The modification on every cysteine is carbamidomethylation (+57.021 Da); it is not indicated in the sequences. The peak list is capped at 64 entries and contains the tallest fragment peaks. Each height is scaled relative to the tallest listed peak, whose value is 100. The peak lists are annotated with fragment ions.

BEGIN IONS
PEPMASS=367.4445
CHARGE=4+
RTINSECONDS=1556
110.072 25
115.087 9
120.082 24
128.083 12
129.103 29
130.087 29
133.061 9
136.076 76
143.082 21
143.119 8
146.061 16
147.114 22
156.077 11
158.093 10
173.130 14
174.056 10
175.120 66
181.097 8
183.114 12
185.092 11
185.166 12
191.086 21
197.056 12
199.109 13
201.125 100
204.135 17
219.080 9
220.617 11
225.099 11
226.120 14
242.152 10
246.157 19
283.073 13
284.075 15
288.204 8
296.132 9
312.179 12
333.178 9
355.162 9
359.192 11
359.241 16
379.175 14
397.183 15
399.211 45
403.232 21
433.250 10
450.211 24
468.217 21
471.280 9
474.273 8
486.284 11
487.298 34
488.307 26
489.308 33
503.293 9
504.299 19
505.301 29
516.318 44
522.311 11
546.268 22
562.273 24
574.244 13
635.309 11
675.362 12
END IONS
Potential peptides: unidentified
Measured neutral mass: 1465.749 Da

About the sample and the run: Sample: Homo sapiens. The digesting enzyme was trypsin. Spectra from Q Exactive, fragmentation method HCD.